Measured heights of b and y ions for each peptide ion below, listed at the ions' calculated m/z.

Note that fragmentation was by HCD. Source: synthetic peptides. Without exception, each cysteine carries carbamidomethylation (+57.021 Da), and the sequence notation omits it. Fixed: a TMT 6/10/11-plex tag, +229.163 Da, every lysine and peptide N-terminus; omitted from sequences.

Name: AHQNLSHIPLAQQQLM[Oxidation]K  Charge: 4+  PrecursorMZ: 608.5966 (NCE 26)
262.159 (13) = y2^2
318.701 (27) = y3^2
340.688 (4) = b4^2
376.276 (43) = y1
382.731 (10) = y4^2
397.230 (3) = b5^2
409.898 (4) = b9^3
440.746 (2) = b6^2
446.760 (6) = y5^2
447.593 (8) = b10^3
471.272 (12) = b11^3
509.275 (35) = b7^2
513.958 (53) = b12^3
523.311 (100) = y2
556.644 (58) = b13^3
565.817 (82) = b8^2
566.325 (45) = b3
599.330 (47) = b14^3
614.343 (6) = b9^2
636.395 (70) = y3
637.025 (15) = b15^3
651.376 (10) = y9^2
670.885 (40) = b10^2
680.368 (3) = b4
706.404 (72) = b11^2
707.918 (3) = y10^2
764.454 (23) = y4
770.433 (78) = b12^2
834.463 (42) = b13^2
880.484 (3) = b6
892.512 (8) = y5
898.492 (29) = b14^2
1130.627 (14) = b8

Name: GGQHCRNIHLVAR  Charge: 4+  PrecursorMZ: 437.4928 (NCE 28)
175.119 (15) = y1
246.156 (15) = y2
298.187 (15) = y5^2
345.224 (62) = y3
347.173 (8) = b7^3
384.868 (8) = b8^3
425.900 (15) = y10^3
430.554 (62) = b9^3
458.309 (100) = y4
468.249 (15) = b10^3
468.586 (8) = y11^3
472.272 (15) = b3
520.256 (31) = b7^2
569.817 (15) = y9^2
576.798 (85) = b8^2
595.367 (15) = y5
645.328 (46) = b9^2

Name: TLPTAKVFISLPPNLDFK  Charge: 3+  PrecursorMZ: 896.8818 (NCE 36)
331.218 (18) = b1
376.276 (18) = y1
444.302 (23) = b2
481.779 (9) = y6^2
523.344 (42) = y2
530.305 (52) = y7^2
535.852 (14) = b6^2
585.387 (25) = b7^2
638.371 (12) = y3
642.402 (3) = b4
658.921 (43) = b8^2
713.440 (4) = b5
715.463 (34) = b9^2
751.455 (7) = y4
758.979 (79) = b10^2
815.521 (29) = b11^2
864.047 (3) = b12^2
865.498 (9) = y5
912.574 (1) = b13^2
962.551 (30) = y6
969.595 (2) = b14^2
988.603 (2) = y13^2
1059.604 (100) = y7
1070.697 (4) = b6
1074.645 (3) = y15^2
1083.651 (3) = b16^2
1123.172 (9) = y16^2
1169.766 (7) = b7
1172.688 (8) = y8
1179.714 (2) = y17^2
1259.720 (13) = y9
1316.834 (6) = b8
1372.804 (5) = y10
1429.918 (5) = b9
1516.950 (8) = b10
1519.872 (3) = y11
1630.034 (5) = b11

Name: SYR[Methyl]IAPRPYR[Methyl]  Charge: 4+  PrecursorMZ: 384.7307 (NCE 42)
189.135 (86) = y1
225.129 (8) = y3^2
303.180 (13) = y4^2
317.202 (58) = b1
325.695 (94) = b3^2
351.706 (22) = y5^2
352.198 (49) = y2
363.224 (3) = b7^3
382.237 (27) = b4^2
387.224 (38) = y6^2
407.240 (5) = y9^3
417.755 (23) = b5^2
443.767 (34) = y7^2
449.251 (100) = y3
480.266 (32) = b2
605.352 (7) = y4
650.382 (6) = b3
674.390 (2) = b9^2
773.442 (3) = y6